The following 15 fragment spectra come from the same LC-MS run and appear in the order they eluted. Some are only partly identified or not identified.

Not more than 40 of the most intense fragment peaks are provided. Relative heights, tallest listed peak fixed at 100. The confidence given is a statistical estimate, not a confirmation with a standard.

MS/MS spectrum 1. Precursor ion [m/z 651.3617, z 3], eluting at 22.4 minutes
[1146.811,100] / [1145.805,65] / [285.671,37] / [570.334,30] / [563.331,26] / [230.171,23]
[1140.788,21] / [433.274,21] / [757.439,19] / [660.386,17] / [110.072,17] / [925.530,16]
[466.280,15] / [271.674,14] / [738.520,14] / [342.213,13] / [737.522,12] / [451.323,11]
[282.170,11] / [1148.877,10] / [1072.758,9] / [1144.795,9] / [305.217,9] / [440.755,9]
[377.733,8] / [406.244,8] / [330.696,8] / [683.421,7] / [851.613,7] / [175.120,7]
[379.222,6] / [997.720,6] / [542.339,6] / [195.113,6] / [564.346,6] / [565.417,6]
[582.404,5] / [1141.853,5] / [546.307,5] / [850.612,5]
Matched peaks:
110.072: imm H
175.120: y1
195.113: int. PP
282.170: y5^2+
285.671: b3^2+
305.217: tag ion
330.696: y6^2+
342.213: b4^2+
377.733: b5^2+
379.222: y7^2+
406.244: b6^2+
433.274: b2
440.755: b7-H2O^2+
466.280: y4
542.339: a3
546.307: y5-NH3
563.331: y5
570.334: b3
660.386: y6
683.421: b4
757.439: y7
925.530: y9
Top candidate: [+304.2071]-AGHLAGSEPAPPPPPPR [firm]
Modifications: a TMTpro tag on the N-terminus | Monoisotopic mass: 1951.0600 Da | Share of listed intensity explained: 48% | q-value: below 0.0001 | Protein match: Catenin delta-2 (Ctnnd2, O35927) | Protein positions: 210-226

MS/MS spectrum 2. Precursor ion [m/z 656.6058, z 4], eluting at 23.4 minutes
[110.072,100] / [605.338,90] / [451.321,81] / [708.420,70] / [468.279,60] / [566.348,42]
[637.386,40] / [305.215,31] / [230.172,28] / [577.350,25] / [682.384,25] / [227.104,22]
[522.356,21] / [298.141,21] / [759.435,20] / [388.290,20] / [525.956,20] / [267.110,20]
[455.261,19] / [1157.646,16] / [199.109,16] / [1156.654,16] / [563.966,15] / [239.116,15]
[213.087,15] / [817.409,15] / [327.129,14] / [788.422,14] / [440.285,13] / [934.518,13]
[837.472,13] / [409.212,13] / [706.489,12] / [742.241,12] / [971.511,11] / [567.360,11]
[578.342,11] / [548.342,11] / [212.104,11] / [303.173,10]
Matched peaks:
110.072: imm H
199.109: int. PE-CO
212.104: int. NP
213.087: int. PD
227.104: int. PE
298.141: int. PEA
303.173: b2^2+
305.215: tag ion
327.129: int. NPD
409.212: b4^2+
440.285: a1
451.321: y1
455.261: b6^3+
468.279: b1
525.956: b8^3+
548.342: y2-H2O
563.966: b9^3+
566.348: y2
605.338: b2
637.386: y3
682.384: b6^2+
708.420: y4
759.435: int. PDK[+304.2071]N
788.422: b8^2+
837.472: y5
934.518: y6
971.511: int. PDK[+304.2071]NPD
Top candidate: [+304.2071]-YHPDK[+304.2071]NPDNPEAADK[+304.2071] [firm]
Modifications: a TMTpro tag on the N-terminus, a TMTpro tag on K5 and a TMTpro tag on K15 | Monoisotopic mass: 2622.3860 Da | Share of listed intensity explained: 78% | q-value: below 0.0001 | Protein match: DnaJ homolog subfamily C member 5 (Dnajc5, P60904) | Protein positions: 42-56

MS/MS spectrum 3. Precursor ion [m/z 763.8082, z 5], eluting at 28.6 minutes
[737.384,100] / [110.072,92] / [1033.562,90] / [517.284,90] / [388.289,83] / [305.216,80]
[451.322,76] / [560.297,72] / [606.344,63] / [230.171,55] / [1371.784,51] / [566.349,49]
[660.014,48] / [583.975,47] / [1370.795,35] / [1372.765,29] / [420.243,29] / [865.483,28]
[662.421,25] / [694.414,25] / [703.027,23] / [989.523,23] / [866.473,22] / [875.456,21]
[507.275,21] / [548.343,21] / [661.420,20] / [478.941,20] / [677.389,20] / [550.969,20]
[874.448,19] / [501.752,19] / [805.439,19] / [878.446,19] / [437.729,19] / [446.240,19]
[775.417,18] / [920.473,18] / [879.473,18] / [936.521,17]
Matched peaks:
110.072: imm H
305.216: tag ion
420.243: b1
437.729: b5^2+
451.322: y1
478.941: b7^3+
501.752: b6^2+
507.275: b2
517.284: y7^2+
548.343: y2-H2O
560.297: b9^3+
566.349: y2
583.975: b10^3+
606.344: b3
660.014: b12^3+
677.389: y3-NH3
694.414: y3
703.027: b13^3+
737.384: b4
775.417: b8^2+
805.439: y4-NH3
874.448: b5
875.456: b10^2+
989.523: b12^2+
1033.562: y7
Top candidate: [+304.2071]-DSVMHQK[+304.2071]DEALDEENK[+304.2071]PGGQQDK[+304.2071] [firm]
Modifications: a TMTpro tag on the N-terminus, a TMTpro tag on K7, a TMTpro tag on K16 and a TMTpro tag on K23 | Monoisotopic mass: 3813.9950 Da | Share of listed intensity explained: 71% | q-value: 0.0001 | Protein match: Microtubule-associated protein 1A (Map1a, Q9QYR6) | Protein positions: 1369-1391

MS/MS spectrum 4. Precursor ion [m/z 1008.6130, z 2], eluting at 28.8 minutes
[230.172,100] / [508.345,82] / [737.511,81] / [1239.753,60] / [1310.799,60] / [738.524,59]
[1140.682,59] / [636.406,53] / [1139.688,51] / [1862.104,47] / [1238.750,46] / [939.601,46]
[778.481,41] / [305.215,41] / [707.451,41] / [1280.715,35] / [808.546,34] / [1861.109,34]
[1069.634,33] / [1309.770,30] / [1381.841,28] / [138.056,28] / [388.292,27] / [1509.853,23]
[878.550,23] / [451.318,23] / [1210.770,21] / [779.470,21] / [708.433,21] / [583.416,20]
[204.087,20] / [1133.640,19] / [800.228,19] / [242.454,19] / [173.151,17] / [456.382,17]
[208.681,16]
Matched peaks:
305.215: tag ion
451.318: y1
508.345: y2
636.406: y3
707.451: y4
737.511: b1
778.481: y5
808.546: b2
939.601: b3
1139.688: b5
1140.682: b5 isotope
1238.750: b6
1239.753: b6 isotope
1309.770: b7
Top candidate: [+304.2071]-K[+304.2071]AMEAVAAQGK[+304.2071] [firm]
Modifications: a TMTpro tag on the N-terminus, a TMTpro tag on K1 and a TMTpro tag on K11 | Monoisotopic mass: 2015.2019 Da | Share of listed intensity explained: 49% | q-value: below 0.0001

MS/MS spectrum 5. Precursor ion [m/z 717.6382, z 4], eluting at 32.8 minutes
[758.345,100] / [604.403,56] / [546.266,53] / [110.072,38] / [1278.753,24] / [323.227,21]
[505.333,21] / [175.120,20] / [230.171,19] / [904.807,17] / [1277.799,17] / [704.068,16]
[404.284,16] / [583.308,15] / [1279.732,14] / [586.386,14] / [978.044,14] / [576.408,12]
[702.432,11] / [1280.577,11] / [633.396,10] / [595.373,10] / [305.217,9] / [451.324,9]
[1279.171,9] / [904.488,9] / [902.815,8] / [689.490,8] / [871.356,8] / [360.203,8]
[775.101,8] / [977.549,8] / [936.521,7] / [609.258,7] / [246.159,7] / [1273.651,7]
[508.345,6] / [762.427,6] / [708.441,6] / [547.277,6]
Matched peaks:
175.120: y1
246.159: y2
305.217: tag ion
360.203: y3
546.266: y5
583.308: b2
704.068: b13^3+
758.345: y7
Top candidate: [+304.2071]-YDLSGRPLNIK[+304.2071]EDPDGENAR [good]
Modifications: a TMTpro tag on the N-terminus and a TMTpro tag on K11 | Monoisotopic mass: 2866.5070 Da | Share of listed intensity explained: 34% | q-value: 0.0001 | Protein match: Myelin expression factor 2 (Myef2, Q8C854) | Protein positions: 155-174

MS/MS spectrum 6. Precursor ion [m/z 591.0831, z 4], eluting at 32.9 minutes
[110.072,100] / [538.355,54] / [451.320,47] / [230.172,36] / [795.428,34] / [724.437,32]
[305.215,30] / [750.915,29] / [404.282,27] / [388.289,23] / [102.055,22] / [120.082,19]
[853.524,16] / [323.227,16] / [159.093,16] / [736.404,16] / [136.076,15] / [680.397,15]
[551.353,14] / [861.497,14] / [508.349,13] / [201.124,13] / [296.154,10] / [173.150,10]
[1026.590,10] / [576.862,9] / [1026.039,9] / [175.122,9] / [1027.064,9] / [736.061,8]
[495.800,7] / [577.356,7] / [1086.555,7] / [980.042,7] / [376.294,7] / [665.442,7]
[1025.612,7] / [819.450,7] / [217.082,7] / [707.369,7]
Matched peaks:
102.055: imm E
110.072: imm H
120.082: imm F
159.093: imm W
217.082: int. ES
305.215: tag ion
376.294: a1
404.282: b1
451.320: y1
538.355: y2
551.353: b2
680.397: b3
724.437: y3
750.915: b8^2+
795.428: b4
819.450: b9^2+
861.497: y4
Top candidate: [+304.2071]-VFEDESGK[+304.2071]HWSK[+304.2071] [firm]
Modifications: a TMTpro tag on the N-terminus, a TMTpro tag on K8 and a TMTpro tag on K12 | Monoisotopic mass: 2360.2946 Da | Share of listed intensity explained: 64% | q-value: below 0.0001 | Protein match: D-aminoacyl-tRNA deacylase 1 (Dtd1, Q9DD18) | Protein positions: 54-65

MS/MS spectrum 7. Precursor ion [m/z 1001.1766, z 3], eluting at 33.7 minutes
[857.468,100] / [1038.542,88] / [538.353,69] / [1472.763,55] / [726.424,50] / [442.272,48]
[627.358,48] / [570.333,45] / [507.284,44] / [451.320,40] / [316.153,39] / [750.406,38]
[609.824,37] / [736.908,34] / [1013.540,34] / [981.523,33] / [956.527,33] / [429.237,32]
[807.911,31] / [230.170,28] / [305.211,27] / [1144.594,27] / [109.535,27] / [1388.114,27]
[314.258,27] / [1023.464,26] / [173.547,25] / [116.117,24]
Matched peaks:
451.320: y1
538.353: y2
750.406: b11^2+
807.911: b12^2+
981.523: y6
1038.542: y7
Top candidate: [+42.0106]-HQGVMVGMGQK[+304.2071]DSYVGDEAQSK[+304.2071] [good]
Modifications: acetylation on the N-terminus, a TMTpro tag on K11 and a TMTpro tag on K22 | Monoisotopic mass: 3000.4930 Da | Share of listed intensity explained: 26% | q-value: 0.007

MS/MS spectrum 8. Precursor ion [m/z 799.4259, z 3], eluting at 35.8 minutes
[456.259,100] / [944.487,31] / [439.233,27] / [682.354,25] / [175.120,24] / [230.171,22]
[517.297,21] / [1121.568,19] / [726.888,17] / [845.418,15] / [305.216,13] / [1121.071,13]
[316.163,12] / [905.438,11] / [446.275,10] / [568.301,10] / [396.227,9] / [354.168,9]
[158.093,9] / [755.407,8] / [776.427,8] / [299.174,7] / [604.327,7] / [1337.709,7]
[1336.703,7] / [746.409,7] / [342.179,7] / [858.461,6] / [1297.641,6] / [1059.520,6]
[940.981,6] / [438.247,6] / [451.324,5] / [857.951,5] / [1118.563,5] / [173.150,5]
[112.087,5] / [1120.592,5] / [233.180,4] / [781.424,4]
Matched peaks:
112.087: imm R-NH3
158.093: y1-NH3
175.120: y1
305.216: tag ion
342.179: y3-NH3
438.247: y4-H2O
439.233: y4-NH3
456.259: y4
517.297: b2
604.327: b3
682.354: y6
726.888: b7^2+
746.409: y10^2+
776.427: b8^2+
845.418: y7
857.951: b9^2+
905.438: b5
944.487: y8
1059.520: y9
Top candidate: [+304.2071]-PDSWDK[+304.2071]DVYPEPPSR [good]
Modifications: a TMTpro tag on the N-terminus and a TMTpro tag on K6 | Monoisotopic mass: 2395.2305 Da | Share of listed intensity explained: 66% | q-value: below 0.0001 | Protein match: NADH dehydrogenase [ubiquinone] 1 beta subcomplex subunit 10 (Ndufb10, Q9DCS9) | Protein positions: 2-16

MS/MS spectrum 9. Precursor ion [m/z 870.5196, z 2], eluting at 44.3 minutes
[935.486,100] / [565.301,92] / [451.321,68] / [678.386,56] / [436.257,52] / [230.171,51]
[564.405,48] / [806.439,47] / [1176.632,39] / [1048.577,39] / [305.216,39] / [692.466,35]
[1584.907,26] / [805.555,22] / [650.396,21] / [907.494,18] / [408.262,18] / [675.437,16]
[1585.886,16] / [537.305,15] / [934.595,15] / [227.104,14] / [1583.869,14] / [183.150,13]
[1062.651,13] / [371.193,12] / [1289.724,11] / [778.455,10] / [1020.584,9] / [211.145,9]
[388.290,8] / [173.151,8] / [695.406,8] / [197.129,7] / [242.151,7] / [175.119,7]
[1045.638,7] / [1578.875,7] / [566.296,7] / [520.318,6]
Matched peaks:
242.151: int. LQ
305.216: tag ion
371.193: int. ELQ
408.262: a1
436.257: b1
451.321: y1
537.305: a2
564.405: y2
565.301: b2
650.396: a3
675.437: y3-NH3
678.386: b3
692.466: y3
778.455: a4
805.555: y4
806.439: b4
907.494: a5
934.595: y5
935.486: b5
1020.584: a6
1045.638: y6-NH3
1048.577: b6
1062.651: y6
1176.632: b7
1289.724: b8
Top candidate: [+304.2071]-MELQEIQLK[+304.2071] [tentative]; else [+304.2071]-MEIQEIQLK[+304.2071] [tentative]

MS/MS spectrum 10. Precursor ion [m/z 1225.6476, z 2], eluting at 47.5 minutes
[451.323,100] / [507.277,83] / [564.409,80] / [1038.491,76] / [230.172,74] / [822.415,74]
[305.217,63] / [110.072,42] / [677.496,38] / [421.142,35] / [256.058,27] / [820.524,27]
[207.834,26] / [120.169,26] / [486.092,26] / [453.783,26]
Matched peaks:
305.217: tag ion
421.142: int. DSSM
451.323: y1
507.277: b2
564.409: y2
677.496: y3
822.415: b5
1038.491: b7
Top candidate: [+304.2071]-SDSLDTDSSMDTTLILK[+304.2071] [good]
Modifications: a TMTpro tag on the N-terminus and a TMTpro tag on K17 | Monoisotopic mass: 2449.2755 Da | Share of listed intensity explained: 67% | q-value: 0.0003 | Protein match: Centrosomal protein of 170 kDa (Cep170, Q6A065) | Protein positions: 870-886

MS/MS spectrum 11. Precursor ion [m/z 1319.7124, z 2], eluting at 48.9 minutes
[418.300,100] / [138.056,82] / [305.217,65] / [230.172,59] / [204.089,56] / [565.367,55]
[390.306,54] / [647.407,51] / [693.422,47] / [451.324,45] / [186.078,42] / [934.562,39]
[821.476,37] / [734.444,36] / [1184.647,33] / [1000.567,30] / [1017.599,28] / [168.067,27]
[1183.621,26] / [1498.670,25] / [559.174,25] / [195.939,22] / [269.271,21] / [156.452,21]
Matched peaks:
305.217: tag ion
390.306: a1
418.300: b1
451.324: y1
565.367: y2
647.407: b3
693.422: y4
734.444: b4
821.476: b5
934.562: b6
1017.599: b7-H2O
1183.621: y8
Top candidate: [+304.2071]-ITQSSLTIC[+57.0215]FPEYTGANK[+304.2071] [firm]
Modifications: a TMTpro tag on the N-terminus, carbamidomethylation on C9 and a TMTpro tag on K18 | Monoisotopic mass: 2637.3969 Da | Share of listed intensity explained: 57% | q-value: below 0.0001 | Protein match: Guanine nucleotide-binding protein G(i) subunit alpha-2 (Gnai2, P08752) | Protein positions: 279-296

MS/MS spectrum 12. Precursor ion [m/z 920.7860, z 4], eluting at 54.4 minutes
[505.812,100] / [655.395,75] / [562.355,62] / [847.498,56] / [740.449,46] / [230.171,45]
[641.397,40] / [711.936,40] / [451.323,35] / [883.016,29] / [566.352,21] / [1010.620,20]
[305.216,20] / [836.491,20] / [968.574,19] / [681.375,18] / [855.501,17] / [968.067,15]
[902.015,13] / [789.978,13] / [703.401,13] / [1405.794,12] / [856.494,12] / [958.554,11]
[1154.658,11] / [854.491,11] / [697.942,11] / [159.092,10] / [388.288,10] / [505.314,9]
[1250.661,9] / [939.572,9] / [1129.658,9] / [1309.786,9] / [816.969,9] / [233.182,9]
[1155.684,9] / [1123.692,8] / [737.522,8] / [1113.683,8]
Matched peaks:
159.092: imm W
305.216: tag ion
451.323: y1
505.812: b4^2+
562.355: b5^2+
566.352: y2
655.395: b6^2+
681.375: y3
703.401: y6^2+
711.936: b7^2+
737.522: b1
740.449: b8^2+
789.978: b9^2+
816.969: y8^2+
847.498: b10^2+
883.016: b11^2+
902.015: y10^2+
958.554: y11^2+
968.067: b13^2+
968.574: b13^2+ isotope
1010.620: b4
1113.683: y4
1123.692: b5
1129.658: b16-NH3^2+
1309.786: b6
1405.794: y6
Top candidate: [+304.2071]-K[+304.2071]GTDLWLGVDALGLNIYEK[+304.2071]DDK[+304.2071] [firm]
Modifications: a TMTpro tag on the N-terminus, a TMTpro tag on K1, a TMTpro tag on K19 and a TMTpro tag on K22 | Monoisotopic mass: 3679.0979 Da | Share of listed intensity explained: 75% | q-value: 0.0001 | Protein match: Ezrin (Ezr, P26040) | Protein positions: 212-233

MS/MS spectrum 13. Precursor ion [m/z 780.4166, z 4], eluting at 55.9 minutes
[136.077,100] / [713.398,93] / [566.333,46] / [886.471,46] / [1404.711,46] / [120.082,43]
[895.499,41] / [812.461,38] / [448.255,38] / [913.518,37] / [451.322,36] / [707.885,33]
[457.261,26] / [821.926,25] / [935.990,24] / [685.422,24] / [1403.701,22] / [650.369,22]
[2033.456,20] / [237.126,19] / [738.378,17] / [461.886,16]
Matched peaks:
120.082: imm F
136.077: imm Y
451.322: y1
566.333: b3
650.369: y9^2+
685.422: y3
707.885: y10^2+
713.398: b4
812.461: b5
821.926: y12^2+
886.471: y13^2+
895.499: b6-H2O
913.518: b6
935.990: y14^2+
Top candidate: [+304.2071]-GFGFVTYATVEEVDAAMNARPHK[+304.2071] [firm]
Modifications: a TMTpro tag on the N-terminus and a TMTpro tag on K23 | Monoisotopic mass: 3117.6203 Da | Share of listed intensity explained: 75% | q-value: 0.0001 | Protein match: Heterogeneous nuclear ribonucleoprotein A1 (Hnrnpa1, P49312) | Protein positions: 56-78

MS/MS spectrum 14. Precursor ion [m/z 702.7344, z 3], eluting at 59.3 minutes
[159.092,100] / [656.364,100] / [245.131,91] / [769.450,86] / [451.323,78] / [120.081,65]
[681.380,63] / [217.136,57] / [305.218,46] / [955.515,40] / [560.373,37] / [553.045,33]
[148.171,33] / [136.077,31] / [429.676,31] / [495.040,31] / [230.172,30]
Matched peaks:
120.081: imm F
136.077: imm Y
159.092: imm W
217.136: int. PF-CO
245.131: int. PF
305.218: tag ion
451.323: y1
656.364: b3
681.380: y3
769.450: b4
955.515: b5
Top candidate: [+304.2071]-TYSLWPFLLDDK[+304.2071] [good]
Modifications: a TMTpro tag on the N-terminus and a TMTpro tag on K12 | Monoisotopic mass: 2105.1694 Da | Share of listed intensity explained: 80% | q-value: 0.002 | Protein match: Phosphatidylinositol-3,5-bisphosphate 3-phosphatase MTMR6 (Mtmr6, Q8VE11) | Protein positions: 454-465

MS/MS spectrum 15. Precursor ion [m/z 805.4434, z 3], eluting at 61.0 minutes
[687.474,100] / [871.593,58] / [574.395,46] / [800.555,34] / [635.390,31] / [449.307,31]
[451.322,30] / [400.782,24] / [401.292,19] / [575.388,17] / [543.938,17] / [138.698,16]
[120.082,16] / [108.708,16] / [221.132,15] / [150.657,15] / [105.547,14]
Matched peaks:
451.322: y1
574.395: b3
687.474: b4
800.555: b5
871.593: b6
Top candidate: [+304.2071]-VLGILAM[+15.9949]IDEGETDWK[+304.2071] [good]
Modifications: a TMTpro tag on the N-terminus, oxidation on M7 and a TMTpro tag on K16 | Monoisotopic mass: 2413.3060 Da | Share of listed intensity explained: 54% | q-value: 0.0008 | Protein match: Inorganic pyrophosphatase (Ppa1, Q9D819) | Protein positions: 140-155

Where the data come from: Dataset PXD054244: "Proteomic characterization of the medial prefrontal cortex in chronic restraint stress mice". This sample is of Mus musculus origin. Sample conditions: material: medial prefrontal cortex. The sample was digested using trypsin. Instrument = Orbitrap Fusion Lumos.